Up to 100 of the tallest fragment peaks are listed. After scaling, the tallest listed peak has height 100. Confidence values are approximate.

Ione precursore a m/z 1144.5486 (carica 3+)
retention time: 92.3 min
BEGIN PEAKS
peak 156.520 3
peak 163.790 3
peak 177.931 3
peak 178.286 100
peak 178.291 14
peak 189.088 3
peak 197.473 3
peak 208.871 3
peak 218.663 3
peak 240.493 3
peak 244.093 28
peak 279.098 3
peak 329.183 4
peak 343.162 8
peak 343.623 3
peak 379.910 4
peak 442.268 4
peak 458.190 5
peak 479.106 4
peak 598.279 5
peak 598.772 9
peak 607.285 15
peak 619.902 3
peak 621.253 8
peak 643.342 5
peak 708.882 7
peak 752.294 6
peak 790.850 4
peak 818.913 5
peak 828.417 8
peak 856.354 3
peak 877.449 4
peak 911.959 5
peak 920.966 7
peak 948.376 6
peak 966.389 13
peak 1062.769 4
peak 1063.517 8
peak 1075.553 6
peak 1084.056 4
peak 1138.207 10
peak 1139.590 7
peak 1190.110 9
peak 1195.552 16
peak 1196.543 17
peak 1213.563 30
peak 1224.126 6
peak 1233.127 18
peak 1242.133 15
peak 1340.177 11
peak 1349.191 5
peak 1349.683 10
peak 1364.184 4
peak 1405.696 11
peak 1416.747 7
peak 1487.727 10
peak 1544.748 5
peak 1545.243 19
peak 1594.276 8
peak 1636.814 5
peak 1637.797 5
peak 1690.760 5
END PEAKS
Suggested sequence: DQVDYMDVSTQQ(-nh3)VVSVGASLIPFLEHDDANR - 0.25; alternatively DQVDYMDVSTQ(-nh3)QVVSVGASLIPFLEHDDANR - 0.10; alternatively none of these - 0.65
The site of the modification is ambiguous.
Precursor neutral mass: 3430.624 Da
Identified fragments, assuming the first: 1213.563 (y10); 244.093 (b2); 1545.243 (y28 2+); 1196.543 (y10-NH3); 1195.552 (y10-H2O); 607.285 (y10 2+); 966.389 (b8); 1487.727 (y27 2+); 1190.110 (y22 2+); 598.772 (y10-NH3 2+); 343.162 (b3); 621.253 (b5); 1063.517 (y29 3+); 1139.590 (y21 2+); 920.966 (y17 2+); 752.294 (b6); 948.376 (b8-H2O); 1075.553 (y20 2+); 598.279 (y10-H2O 2+); 818.913 (y15-H2O 2+); 1636.814 (y15-H2O); 458.190 (b4); 911.959 (y17-H2O 2+); 1637.797 (y15-NH3); 329.183 (int GASL); 877.449 (y16 2+); 856.354 (y7); 279.098 (int DY); 189.088 (int ST)

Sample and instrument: The material is from Escherichia coli. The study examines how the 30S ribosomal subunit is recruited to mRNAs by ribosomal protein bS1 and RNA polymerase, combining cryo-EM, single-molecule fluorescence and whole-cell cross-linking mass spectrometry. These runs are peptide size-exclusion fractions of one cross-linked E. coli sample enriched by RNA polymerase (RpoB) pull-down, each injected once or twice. Conditions of this sample: fraction: peptide SEC fraction 6. The enzyme used for digestion was trypsin. Instrument: Orbitrap Fusion Lumos; fragmentation: HCD.